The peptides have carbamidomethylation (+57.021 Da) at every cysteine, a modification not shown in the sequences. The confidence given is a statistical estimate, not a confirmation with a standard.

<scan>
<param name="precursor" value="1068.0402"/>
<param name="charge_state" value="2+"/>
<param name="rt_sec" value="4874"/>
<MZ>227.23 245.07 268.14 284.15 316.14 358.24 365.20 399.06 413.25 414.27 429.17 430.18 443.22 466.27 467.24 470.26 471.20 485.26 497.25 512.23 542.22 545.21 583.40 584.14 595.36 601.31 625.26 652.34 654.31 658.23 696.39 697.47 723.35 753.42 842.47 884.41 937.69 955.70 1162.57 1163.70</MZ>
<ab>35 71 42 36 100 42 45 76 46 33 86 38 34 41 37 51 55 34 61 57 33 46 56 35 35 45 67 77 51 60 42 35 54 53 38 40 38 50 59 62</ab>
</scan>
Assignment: LLDEATAGMAPGATLAGETAFK
Match probability: 0.90
Modified residues: none
Elemental formula: C93H151N23O32S
Monoisotopic mass: 2134.0616 Da
Precursor mass error: +2.0 ppm
Intensity explained: 27%
Backbone bonds with an ion: 9 of 21
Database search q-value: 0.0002
Neutral mass: 2134.066 Da
Residues whose order the peaks leave open: D3-E4, T6-A10, P11-L15, A20-K22
Ions assigned: [(227.23, "b2"), (365.20, "y3"), (466.27, "y4"), (471.20, "b4"), (542.22, "b5"), (595.36, "y5"), (625.26, "b6-H2O"), (652.34, "y6"), (723.35, "y7"), (884.41, "b9-H2O"), (1162.57, "y12")]

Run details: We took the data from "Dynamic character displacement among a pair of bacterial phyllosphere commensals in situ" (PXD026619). The study covers Rhizobium sp. Leaf68 and Sphingomonas sp. Leaf257. Cleavage enzyme: trypsin. The measurements used Orbitrap Fusion as the mass spectrometer and HCD for fragmentation. MS2 resolution: low (0.5 m/z tolerance).